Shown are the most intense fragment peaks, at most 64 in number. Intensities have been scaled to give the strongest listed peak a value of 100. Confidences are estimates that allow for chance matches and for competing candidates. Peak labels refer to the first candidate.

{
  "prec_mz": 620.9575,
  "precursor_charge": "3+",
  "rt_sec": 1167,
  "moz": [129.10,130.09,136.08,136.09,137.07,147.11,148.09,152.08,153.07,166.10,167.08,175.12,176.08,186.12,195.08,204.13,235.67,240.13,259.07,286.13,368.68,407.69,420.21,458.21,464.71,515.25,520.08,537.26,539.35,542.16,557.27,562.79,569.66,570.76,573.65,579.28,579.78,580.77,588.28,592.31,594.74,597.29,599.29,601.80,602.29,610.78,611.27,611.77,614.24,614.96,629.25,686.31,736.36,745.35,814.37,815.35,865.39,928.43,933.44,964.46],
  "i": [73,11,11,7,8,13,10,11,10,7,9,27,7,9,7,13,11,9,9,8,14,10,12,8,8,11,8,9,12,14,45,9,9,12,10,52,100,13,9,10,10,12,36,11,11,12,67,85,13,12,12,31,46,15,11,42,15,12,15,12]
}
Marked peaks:
y1	147.11
y2	204.13
y4	420.21
y6	686.31
y7	815.35
y8	928.43
y9(2+)	515.25
b5	557.27
b7	745.35
b9	933.44
b11(2+)	588.28
y1-H2O	129.10
y1-NH3	130.09
y2-H2O	186.12
y16-H2O(2+)	865.39
b8-H2O	814.37
b8-H2O(2+)	407.69
b9-H2O(2+)	458.21
b11-H2O(2+)	579.28
b11-NH3(2+)	579.78
p-H2O(3+)	614.96
Assignment: LRDGDSTSTLEEHSEGK
Reliability: very high, 99%
PTMs: none | Precursor mass error: +0.5 ppm | Intensity explained: 46% | Backbone bonds with an ion: 9 of 16 | Protein match: Huntingtin (HTT, P42858) | Location: 1714-1730 | Species: Homo sapiens | Residues the ladder does not order: L1-D5, S6-T7, E12-H13, S14-E15

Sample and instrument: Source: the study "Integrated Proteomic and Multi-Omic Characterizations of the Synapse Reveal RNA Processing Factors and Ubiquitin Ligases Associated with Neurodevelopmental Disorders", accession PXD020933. Organisms in this study: Homo sapiens and Mus musculus. Sample details: strain: hiPSC-derived induced neurons; material: induced neurons; time: 3 weeks; extract: postsynaptic density fraction. Peptides were produced with trypsin as the protease. Precursors were fragmented using HCD; instrument: Q Exactive.